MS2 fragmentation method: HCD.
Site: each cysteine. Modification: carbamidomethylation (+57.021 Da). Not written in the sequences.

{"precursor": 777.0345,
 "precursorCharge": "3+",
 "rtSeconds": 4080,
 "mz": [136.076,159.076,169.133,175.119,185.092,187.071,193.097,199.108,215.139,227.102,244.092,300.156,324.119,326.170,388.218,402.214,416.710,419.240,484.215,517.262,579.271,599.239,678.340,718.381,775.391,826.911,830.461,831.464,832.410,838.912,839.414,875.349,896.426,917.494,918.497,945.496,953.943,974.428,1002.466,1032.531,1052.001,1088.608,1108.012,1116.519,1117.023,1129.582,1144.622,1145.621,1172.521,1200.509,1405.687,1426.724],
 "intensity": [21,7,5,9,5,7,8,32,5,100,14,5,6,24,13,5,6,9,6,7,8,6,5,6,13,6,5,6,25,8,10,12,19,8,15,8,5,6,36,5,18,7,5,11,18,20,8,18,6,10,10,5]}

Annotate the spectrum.
m/z 175.119: y1
m/z 185.092: internal PS
m/z 199.108: a2
m/z 227.102: b2
m/z 326.170: b3
m/z 402.214: y3-17
m/z 416.710: y7^2
m/z 419.240: y3
m/z 484.215: internal PDDR
m/z 579.271: y4
m/z 599.239: internal PDDRD
m/z 678.340: y5
m/z 775.391: y6
m/z 832.410: y7
m/z 838.912: y14^2
m/z 839.414: y14^2 M+1
m/z 896.426: y15^2
m/z 945.496: y8
m/z 953.943: y16^2
m/z 1002.466: y17^2
m/z 1032.531: y9
m/z 1052.001: y18^2
m/z 1108.012: y19-17^2
m/z 1116.519: y19^2
m/z 1117.023: y19^2 M+1
m/z 1129.582: y10
m/z 1172.521: a10
m/z 1200.509: b10
m/z 1405.687: y12

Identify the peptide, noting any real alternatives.
PEVPDDRDFEPSLGPVCPFR - 99%